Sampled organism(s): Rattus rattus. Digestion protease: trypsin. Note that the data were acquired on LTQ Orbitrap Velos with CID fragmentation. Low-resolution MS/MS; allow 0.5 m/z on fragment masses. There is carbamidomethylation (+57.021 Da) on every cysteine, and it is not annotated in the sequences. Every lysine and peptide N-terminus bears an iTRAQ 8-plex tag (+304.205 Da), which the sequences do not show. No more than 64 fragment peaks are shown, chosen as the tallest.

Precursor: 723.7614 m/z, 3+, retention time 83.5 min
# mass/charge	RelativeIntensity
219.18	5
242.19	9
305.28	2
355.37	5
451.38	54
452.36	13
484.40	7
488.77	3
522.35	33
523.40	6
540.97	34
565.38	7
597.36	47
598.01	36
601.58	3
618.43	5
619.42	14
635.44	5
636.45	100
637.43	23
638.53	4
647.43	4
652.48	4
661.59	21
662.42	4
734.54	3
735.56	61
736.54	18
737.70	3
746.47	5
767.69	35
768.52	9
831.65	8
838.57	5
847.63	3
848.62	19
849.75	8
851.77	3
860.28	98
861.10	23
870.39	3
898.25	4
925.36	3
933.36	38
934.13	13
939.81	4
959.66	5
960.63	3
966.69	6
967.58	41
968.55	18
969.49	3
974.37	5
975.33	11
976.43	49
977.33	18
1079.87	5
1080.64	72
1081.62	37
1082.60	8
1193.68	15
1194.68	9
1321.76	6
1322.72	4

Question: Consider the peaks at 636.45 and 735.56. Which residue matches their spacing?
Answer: The observed gap, 99.11, agrees with the residue mass of valine (V), 99.07.

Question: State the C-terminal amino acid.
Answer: K, that is, lysine.

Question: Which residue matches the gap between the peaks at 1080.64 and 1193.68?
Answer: With a residue mass of 113.08, leucine or isoleucine (L/I) matches the gap of 113.04.

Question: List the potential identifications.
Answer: FLSDAEIIQLVNAK (0.99)

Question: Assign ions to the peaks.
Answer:
  636.45 y(3)
  860.28 b(13)(2+)
  1080.64 b(7)
  735.56 y(4)
  451.38 y(1)
  597.36 b(8)(2+)
  967.58 b(6)
  1081.62 b(7) iso1
  767.69 b(11)(2+)
  540.97 b(7)(2+)
  522.35 y(2)
  637.43 y(3) iso1
  661.59 b(9)(2+)
  848.62 y(5)
  968.55 b(6) iso1
  736.54 y(4) iso1
  1193.68 b(8)
  619.42 y(3)-NH3
  1194.68 b(8) iso1
  831.65 y(5)-NH3
  849.75 y(5) iso1
  565.38 b(2)
  1321.76 b(9)
  523.40 y(2) iso1
  959.66 y(6)-NH3
  838.57 b(5)
  618.43 y(3)-H2O
  1322.72 b(9) iso1
  652.48 b(3)
  488.77 y(6)(2+)
  960.63 y(6)-NH3 iso1

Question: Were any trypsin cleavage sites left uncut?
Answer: No, none.

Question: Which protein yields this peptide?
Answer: 3-hydroxy-3-methylglutaryl-coenzyme A reductase (Hmgcr, P51639, Rattus norvegicus), residues 460 to 473.

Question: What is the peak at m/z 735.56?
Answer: Assignment for m/z 735.56: y(4), i.e. the last 4 residues (VNAK), charge 1+.

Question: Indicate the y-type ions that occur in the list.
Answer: y1, y2, y3, y4, y5 and y6.